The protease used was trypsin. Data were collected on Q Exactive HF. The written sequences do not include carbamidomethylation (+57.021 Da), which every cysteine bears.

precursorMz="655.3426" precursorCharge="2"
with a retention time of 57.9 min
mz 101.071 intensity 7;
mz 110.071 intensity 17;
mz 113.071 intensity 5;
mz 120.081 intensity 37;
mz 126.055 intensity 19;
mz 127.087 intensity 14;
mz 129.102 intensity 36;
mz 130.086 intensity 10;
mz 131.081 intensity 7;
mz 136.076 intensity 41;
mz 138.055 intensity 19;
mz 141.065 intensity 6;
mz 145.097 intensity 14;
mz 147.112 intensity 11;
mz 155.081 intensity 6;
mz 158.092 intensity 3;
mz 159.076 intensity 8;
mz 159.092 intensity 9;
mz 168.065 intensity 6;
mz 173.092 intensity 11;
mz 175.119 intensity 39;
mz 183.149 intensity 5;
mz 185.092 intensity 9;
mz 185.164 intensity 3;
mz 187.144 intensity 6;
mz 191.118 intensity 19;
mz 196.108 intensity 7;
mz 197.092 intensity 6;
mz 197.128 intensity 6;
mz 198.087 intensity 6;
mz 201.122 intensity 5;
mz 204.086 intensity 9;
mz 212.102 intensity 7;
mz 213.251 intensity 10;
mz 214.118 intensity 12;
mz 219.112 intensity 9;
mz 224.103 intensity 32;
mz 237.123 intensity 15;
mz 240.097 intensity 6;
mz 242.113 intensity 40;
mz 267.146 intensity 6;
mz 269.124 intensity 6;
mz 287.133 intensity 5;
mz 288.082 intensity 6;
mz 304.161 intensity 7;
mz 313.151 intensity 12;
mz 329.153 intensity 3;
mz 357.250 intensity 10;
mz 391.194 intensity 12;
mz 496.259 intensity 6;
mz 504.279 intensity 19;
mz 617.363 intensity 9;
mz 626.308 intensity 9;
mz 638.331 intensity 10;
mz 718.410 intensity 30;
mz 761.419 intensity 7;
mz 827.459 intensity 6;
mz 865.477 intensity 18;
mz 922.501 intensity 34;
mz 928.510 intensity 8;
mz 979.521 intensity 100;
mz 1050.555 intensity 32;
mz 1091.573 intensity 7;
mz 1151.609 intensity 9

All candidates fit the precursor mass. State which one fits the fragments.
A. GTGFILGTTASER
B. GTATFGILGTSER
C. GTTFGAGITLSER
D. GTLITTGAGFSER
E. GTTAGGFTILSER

E = GTTAGGFTILSER. Matched b and y ions by option: 5 for A, 7 for B, 8 for C, 5 for D and 12 for E.

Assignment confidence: 99%
What each peak is: y9 = 979.521, b3-H2O = 242.113, y1 = 175.119, Imm-F = 120.081, y8 = 922.501, y10 = 1050.555, y6 = 718.410, y4 = 504.279, y7 = 865.477, int. TA-CO = 145.097, y3 = 391.194, b4-H2O = 313.151, int. TA = 173.092, y5 = 617.363, y11 = 1151.609, b2 = 159.076, y2 = 304.161, a2 = 131.081, b2-H2O = 141.065, int. TA-H2O = 155.081, y2-NH3 = 287.133, int. LS = 201.122, y1-NH3 = 158.092